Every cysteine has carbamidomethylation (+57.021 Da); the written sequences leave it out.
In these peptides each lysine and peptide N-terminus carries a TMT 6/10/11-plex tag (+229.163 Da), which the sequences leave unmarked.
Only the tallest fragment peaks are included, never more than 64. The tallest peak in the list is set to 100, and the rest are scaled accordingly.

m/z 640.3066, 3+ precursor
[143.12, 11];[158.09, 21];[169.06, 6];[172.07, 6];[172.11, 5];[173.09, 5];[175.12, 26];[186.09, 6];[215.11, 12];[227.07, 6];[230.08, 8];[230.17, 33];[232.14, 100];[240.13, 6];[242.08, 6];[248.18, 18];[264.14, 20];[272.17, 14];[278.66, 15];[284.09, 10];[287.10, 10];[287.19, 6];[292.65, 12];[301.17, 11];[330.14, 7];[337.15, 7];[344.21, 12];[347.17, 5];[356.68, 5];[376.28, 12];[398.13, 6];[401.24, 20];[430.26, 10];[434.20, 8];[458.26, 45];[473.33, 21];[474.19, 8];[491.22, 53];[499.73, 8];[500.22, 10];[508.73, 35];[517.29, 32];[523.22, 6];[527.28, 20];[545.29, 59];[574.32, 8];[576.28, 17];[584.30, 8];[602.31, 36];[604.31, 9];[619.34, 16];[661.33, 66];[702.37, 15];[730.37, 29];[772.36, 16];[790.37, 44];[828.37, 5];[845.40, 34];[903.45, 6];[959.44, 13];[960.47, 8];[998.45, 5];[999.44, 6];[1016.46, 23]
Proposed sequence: GGGGSGQDNGLEGLGSDGR
Estimated probability: 0.99
Mods: only the fixed ones
Molecular formula: C72[13C]4H124N25[15N]O32
Monoisotopic mass: 1917.8980 Da
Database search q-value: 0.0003
Neutral mass: 1917.898 Da
Annotation: 175.12 (y1), 232.14 (y2), 347.17 (y3), 434.20 (y4), 491.22 (y5), 604.31 (y6), 661.33 (y7), 790.37 (y8), 903.45 (y9), 960.47 (y10), 287.19 (b1), 344.21 (b2), 401.24 (b3), 458.26 (b4), 545.29 (b5), 602.31 (b6), 730.37 (b7), 845.40 (b8), 959.44 (b9), 1016.46 (b10), 158.09 (y1-NH3), 215.11 (y2-NH3), 330.14 (y3-NH3), 474.19 (y5-NH3), 772.36 (y8-H2O), 527.28 (b5-H2O), 584.30 (b6-H2O), 828.37 (b8-NH3), 998.45 (b10-H2O), 999.44 (b10-NH3), 430.26 (a4), 517.29 (a5), 574.32 (a6), 702.37 (a7), 172.07 (internal-NG), 186.09 (internal-GQ), 230.08 (internal-DN), 287.10 (internal-DNG), 230.17 (tag ion)

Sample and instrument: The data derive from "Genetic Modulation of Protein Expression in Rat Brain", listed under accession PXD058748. This one is from Rattus norvegicus. Experimental condition: material: whole brain. Digestion of the proteins employed trypsin. Instrument: Orbitrap Fusion (fragmentation by HCD).